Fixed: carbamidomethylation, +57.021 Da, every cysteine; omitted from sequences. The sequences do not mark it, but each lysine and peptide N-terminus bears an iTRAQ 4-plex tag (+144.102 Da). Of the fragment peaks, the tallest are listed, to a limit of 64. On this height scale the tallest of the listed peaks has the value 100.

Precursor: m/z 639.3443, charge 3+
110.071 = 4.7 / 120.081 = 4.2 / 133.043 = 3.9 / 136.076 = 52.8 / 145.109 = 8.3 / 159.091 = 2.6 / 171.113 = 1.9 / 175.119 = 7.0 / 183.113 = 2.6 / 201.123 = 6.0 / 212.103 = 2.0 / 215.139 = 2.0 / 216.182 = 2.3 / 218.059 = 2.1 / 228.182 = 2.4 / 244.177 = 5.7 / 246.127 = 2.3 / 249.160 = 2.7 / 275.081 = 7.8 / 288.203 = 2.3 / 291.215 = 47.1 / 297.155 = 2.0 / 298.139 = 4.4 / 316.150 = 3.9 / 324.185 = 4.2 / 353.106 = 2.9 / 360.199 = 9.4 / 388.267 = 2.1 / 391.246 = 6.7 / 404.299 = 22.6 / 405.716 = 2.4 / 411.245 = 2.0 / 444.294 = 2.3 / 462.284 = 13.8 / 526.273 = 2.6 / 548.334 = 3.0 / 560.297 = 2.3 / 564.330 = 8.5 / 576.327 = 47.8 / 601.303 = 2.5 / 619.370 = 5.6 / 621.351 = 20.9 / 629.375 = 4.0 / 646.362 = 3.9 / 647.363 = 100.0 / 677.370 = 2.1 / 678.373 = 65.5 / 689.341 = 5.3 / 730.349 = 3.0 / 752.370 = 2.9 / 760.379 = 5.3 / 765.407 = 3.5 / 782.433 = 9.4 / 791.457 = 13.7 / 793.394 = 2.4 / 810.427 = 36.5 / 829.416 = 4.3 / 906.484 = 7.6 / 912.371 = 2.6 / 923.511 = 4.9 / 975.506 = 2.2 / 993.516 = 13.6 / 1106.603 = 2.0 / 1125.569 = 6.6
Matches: {"VFANAYLSDLGGCIK": "99%"}
Formula: C81[13C]6H138N20[15N]2O24S
Theoretical neutral mass: 1915.0117 Da
Intensity explained: 85%
Organism: Mus musculus
Identified fragments: [(120.08, "immonium F"), (133.04, "immonium C(cam)"), (136.08, "immonium Y"), (145.11, "whole tag"), (171.11, "int(LG)"), (183.11, "int(LS-H2O)"), (201.12, "int(LS)"), (216.18, "a1+"), (218.06, "int(GC)"), (244.18, "b1+"), (275.08, "int(GGC)"), (291.22, "y1+"), (298.14, "int(LSD-H2O)"), (316.15, "int(LSD)"), (391.25, "b2+"), (404.30, "y2+"), (462.28, "b3+"), (548.33, "a4+"), (564.33, "y3+"), (576.33, "b4+"), (619.37, "a5+"), (621.35, "y4+"), (647.36, "b5+"), (678.37, "y5+"), (782.43, "a6+"), (791.46, "y6+"), (793.39, "b6-NH3+"), (810.43, "b6+"), (906.48, "y7+"), (923.51, "b7+"), (975.51, "y8-H2O+"), (993.52, "y8+"), (1106.60, "y9+"), (1125.57, "b9+")]

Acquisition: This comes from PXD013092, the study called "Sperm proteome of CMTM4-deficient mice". Source species: Mus musculus. Recorded for this sample: material: sperm; itraq mix: Cmtm4 knockout and wild type. Enzymatic digestion was performed using trypsin. Instrument for these spectra: Q Exactive.